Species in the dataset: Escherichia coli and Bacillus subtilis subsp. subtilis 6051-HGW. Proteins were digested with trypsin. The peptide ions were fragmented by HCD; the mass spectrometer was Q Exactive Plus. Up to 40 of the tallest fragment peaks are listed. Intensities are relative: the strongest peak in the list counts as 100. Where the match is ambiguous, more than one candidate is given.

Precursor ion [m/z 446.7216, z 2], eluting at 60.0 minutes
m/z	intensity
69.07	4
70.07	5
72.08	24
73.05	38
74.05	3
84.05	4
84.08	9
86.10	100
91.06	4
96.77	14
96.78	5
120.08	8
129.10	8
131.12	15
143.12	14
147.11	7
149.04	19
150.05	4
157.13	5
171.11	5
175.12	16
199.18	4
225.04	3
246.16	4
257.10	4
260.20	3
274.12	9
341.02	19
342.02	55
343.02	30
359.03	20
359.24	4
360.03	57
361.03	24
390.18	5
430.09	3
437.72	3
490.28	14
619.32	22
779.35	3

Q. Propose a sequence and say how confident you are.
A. IC[Carbamidomethyl]EMLAR
ID confidence: 99%

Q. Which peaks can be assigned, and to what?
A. 84.05 immonium E-H2O, 86.10 immonium L/I, 175.12 y1, 246.16 y2, 274.12 b2, 359.24 y3, 390.18 y6(2+), 437.72 precursor-H2O(2+), 490.28 y4, 619.32 y5, 779.35 y6

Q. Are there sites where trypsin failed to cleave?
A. It has none.